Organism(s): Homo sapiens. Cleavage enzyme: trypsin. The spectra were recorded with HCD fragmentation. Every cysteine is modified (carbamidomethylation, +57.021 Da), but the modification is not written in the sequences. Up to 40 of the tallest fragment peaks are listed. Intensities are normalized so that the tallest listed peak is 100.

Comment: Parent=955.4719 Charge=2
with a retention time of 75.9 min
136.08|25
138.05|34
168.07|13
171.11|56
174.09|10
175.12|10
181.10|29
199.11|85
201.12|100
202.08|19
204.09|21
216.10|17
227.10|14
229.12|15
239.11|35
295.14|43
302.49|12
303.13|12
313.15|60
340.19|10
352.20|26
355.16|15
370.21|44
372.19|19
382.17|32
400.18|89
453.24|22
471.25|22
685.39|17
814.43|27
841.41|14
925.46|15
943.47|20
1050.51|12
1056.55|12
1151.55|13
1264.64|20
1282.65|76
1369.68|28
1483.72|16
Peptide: DIPTNSPELEETLTHTI (prob. 99%)
Formula: C82H132N20O32 | Monoisotopic mass: 1908.9317 Da | Error: -1.3 ppm | Cleavages seen: 10 of 16 | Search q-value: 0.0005 | From protein: Kininogen-1 (KNG1, P01042) | Residues: 270-286 | Protein's organism: Homo sapiens | Precursor neutral mass: 1908.929 Da
Peak labels: {"171.11": "int. PT-CO", "174.09": "int. NS-CO", "181.10": "int. PT-H2O", "199.11": "int. PT", "201.12": "a2", "202.08": "int. NS", "216.10": "int. TN", "227.10": "int. PE", "229.12": "b2", "239.11": "int. TH", "295.14": "int. PTN-H2O", "303.13": "int. TNS", "313.15": "int. PTN", "340.19": "int. PEL", "352.20": "y3-H2O", "370.21": "y3", "400.18": "int. PTNS", "453.24": "y4-H2O", "471.25": "y4", "685.39": "y6", "814.43": "y7", "841.41": "y15++", "925.46": "y8-H2O", "943.47": "y8", "1056.55": "y9", "1264.64": "y11-H2O", "1282.65": "y11", "1369.68": "y12", "1483.72": "y13"}